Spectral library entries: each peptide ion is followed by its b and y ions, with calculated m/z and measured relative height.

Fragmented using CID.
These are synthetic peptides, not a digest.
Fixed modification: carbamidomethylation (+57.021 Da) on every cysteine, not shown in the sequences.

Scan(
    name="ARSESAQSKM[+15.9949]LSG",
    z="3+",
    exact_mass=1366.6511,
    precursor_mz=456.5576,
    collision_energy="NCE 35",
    productMz=np.array([163.0713, 301.6483, 319.6625, 365.6776, 383.6918, 409.1936, 419.2104, 423.1908, 531.2521, 546.7587, 551.2858, 602.2892, 603.3008, 638.3178, 646.8168, 730.3478, 766.3763]),
    abundance=np.array([0.062, 0.141, 0.062, 0.406, 0.281, 0.109, 0.031, 0.094, 0.047, 0.047, 0.109, 0.250, 1.000, 0.344, 0.297, 0.031, 0.047]),
    annotation=["y2", "b6++", "y6++", "b7++", "y7++", "b8++", "y8++", "y4", "b5", "b10++", "y5", "b6", "b11++", "y6", "b12++", "b7", "y7"]
)

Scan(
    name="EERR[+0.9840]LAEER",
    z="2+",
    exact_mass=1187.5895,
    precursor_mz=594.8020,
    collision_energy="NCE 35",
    productMz=np.array([175.1190, 286.6430, 304.1616, 378.7036, 387.7089, 415.1936, 433.2041, 443.2249, 465.7594, 504.2412, 530.2807, 617.3253, 685.3628, 756.3999, 774.4105, 885.4424, 1014.4850]),
    abundance=np.array([0.110, 0.040, 0.940, 0.010, 0.210, 0.010, 0.040, 0.010, 1.000, 0.050, 0.200, 0.170, 0.010, 0.070, 0.020, 0.650, 0.120]),
    annotation=["y1", "b4++", "y2", "b6++", "y6++", "b3", "y3", "b7++", "y7++", "y4", "y8++", "y5", "b5", "b6", "y6", "b7", "b8"]
)

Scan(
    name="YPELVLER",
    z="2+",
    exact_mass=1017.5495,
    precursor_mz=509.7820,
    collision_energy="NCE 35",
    productMz=np.array([175.1190, 261.1234, 304.1616, 379.7240, 390.1660, 417.2456, 428.2504, 503.2500, 516.3140, 602.3184, 629.3981, 715.4025, 758.4407, 844.4451, 855.4935]),
    abundance=np.array([0.050, 0.120, 0.070, 0.020, 0.100, 0.200, 1.000, 0.090, 0.190, 0.070, 0.210, 0.020, 0.410, 0.060, 0.110]),
    annotation=["y1", "b2", "y2", "y6++", "b3", "y3", "y7++", "b4", "y4", "b5", "y5", "b6", "y6", "b7", "y7"]
)

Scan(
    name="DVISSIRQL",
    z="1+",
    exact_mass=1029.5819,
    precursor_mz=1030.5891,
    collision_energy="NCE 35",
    productMz=np.array([328.1867, 416.2616, 529.3456, 616.3777, 703.4097, 771.4359, 816.4938, 899.4945, 915.5622]),
    abundance=np.array([0.010, 0.020, 0.030, 0.020, 0.030, 0.230, 0.030, 0.090, 1.000]),
    annotation=["b3", "y3", "y4", "y5", "y6", "b7", "y7", "b8", "y8"]
)

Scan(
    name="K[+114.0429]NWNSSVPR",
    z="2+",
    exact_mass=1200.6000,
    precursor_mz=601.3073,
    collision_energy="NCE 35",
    productMz=np.array([175.1190, 272.1717, 273.1557, 357.1881, 371.2401, 372.6748, 416.1908, 423.2169, 458.2722, 465.7250, 480.2383, 514.2514, 543.2674, 545.3042, 657.3104, 659.3471, 744.3423, 831.3744, 845.4265, 930.4428, 959.4694, 1027.4956]),
    abundance=np.array([0.050, 1.000, 0.090, 0.140, 0.190, 0.040, 0.010, 0.050, 0.200, 0.020, 0.020, 0.020, 0.280, 0.430, 0.110, 0.360, 0.080, 0.060, 0.790, 0.770, 0.140, 0.030]),
    annotation=["y1", "y2", "y5++", "b2", "y3", "b5++", "b6++", "y7++", "y4", "b7++", "y8++", "b8++", "b3", "y5", "b4", "y6", "b5", "b6", "y7", "b7", "y8", "b8"]
)